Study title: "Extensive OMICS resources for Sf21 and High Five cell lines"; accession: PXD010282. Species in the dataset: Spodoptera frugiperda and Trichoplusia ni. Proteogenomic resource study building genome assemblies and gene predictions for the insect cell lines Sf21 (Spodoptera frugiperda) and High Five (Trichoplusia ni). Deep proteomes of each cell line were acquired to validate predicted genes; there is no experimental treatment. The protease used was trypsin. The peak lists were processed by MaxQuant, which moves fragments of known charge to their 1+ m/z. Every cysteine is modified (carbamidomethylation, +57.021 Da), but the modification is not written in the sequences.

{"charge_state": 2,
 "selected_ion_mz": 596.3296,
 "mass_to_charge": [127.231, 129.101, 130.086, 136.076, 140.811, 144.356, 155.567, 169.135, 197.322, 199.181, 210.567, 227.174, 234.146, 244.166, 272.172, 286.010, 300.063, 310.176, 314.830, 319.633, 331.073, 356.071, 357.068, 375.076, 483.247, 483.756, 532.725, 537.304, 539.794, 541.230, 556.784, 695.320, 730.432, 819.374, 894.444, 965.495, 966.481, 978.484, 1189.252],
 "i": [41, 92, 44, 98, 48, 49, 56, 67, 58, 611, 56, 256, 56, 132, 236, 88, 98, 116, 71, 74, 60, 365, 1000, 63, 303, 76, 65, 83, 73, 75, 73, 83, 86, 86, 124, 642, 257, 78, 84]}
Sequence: LLAGYHINYK
Match confidence: 99%
Calculated mass: 1190.6448 Da
Intensity explained: 41%
Bond coverage: 5 of 9
Measured neutral mass: 1190.645 Da
Residues the ladder does not order: G4-H6, I7-N8, Y9-K10
Peak annotations:
129.101: y1-18
130.086: y1-17
136.076: imm Y
199.181: a2
227.174: b2
310.176: y2
483.247: y8(2+)
537.304: y4
539.794: y9(2+)
894.444: y7
965.495: y8